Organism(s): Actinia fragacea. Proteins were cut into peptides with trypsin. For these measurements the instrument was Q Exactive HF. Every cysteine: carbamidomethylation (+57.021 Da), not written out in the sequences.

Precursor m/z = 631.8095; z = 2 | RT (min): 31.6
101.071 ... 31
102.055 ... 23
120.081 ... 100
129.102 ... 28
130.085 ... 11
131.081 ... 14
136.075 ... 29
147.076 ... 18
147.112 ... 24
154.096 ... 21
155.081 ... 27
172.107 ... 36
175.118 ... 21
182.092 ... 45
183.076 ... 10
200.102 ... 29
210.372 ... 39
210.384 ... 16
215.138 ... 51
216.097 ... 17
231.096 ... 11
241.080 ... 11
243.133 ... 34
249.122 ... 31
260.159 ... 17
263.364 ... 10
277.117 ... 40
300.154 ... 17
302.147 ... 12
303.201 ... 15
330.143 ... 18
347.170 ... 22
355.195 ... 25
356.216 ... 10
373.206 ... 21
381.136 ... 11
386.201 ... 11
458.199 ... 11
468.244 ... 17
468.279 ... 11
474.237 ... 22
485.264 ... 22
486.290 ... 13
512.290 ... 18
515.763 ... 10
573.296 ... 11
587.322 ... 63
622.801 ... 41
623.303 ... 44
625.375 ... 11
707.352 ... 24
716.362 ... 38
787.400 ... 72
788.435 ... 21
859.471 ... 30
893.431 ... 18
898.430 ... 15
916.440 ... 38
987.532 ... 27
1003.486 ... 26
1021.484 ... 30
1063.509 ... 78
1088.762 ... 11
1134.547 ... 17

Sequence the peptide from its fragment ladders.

The precursor at m/z 631.8095, charge 2+, has a neutral mass of 1261.604 Da.

Series: y; read from: C-terminus; start: water plus a proton (19.018):
y1 175.118: +156.100 = R
y? 474.237: +299.119 = a gap, left open
y? 587.322: +113.085 = L/I
y? 716.362: +129.040 = E
y? 787.400: +71.038 = A
y? 916.440: +129.040 = E
y? 1063.509: +147.069 = F
y? 1134.547: +71.038 = A
Subtract the last y ion from the whole peptide (MH+): 128.06 = Q

The b ions, taken from the N-terminus, build up from a proton (1.007):
b2 200.102: +199.095 = tentatively A + Q, order unknown
b3 347.170: +147.068 = F

From these steps alone: QAFEAEL(299.119 Da)R. Mass does not tell L from I, so L stands for either.

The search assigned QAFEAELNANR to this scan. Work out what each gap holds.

299.119 = NAN (calculated 299.123)
Calculated mass 1261.605 Da; observed 1261.604 Da.

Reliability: firm, 99%
Matched peaks:
175.118,y1
474.237,y4
587.322,y5
716.362,y6
787.400,y7
916.440,y8
1063.509,y9
1134.547,y10
200.102,b2
347.170,b3
898.430,y8-H2O
182.092,b2-H2O
183.076,b2-NH3
330.143,b3-NH3
458.199,b4-H2O
101.071,a1
172.107,a2
622.801,prec-H2O++
215.138,int. EL-CO
243.133,int. EL
249.122,int. FE-CO
277.117,int. FE
102.055,imm E
120.081,imm F
623.303,prec-H2O++ 13C